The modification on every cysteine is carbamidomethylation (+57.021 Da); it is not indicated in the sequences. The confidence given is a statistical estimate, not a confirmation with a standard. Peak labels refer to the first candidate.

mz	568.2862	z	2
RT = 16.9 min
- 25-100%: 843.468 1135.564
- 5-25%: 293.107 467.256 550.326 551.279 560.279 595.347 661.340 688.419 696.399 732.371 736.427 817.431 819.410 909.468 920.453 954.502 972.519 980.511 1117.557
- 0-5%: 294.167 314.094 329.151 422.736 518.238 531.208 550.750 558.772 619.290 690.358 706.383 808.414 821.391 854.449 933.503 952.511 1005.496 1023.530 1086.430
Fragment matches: 467.256 (y4), 595.347 (y5), 696.399 (y6), 843.468 (y7), 972.519 (y8), 293.107 (b2), 980.511 (b8), 954.502 (y8-H2O), 952.511 (a8), 1135.564 (prec)
Proposed peptides: {"YEFTKPLTH": "99%"}
Molecular formula: C54H78N12O15
Calculated mass: 1134.5710 Da
Backbone bonds with an ion: 6 of 8
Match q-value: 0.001
Protein match: Dolichyl-diphosphooligosaccharide--protein glycosyltransferase subunit 1 (PDIGIT_LOCUS8393, A0A9W4XKU4)
Organism: Periconia digitata
Termini: one end was not made by the enzyme
Residues whose order the peaks leave open: P6-T8

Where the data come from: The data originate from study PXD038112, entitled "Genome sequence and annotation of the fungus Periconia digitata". Sampled organism(s): Periconia digitata. Sample details: strain: Y3 (CNCM I-4278); material: mycelium. The proteins had been digested by trypsin. The instrument used was timsTOF Pro.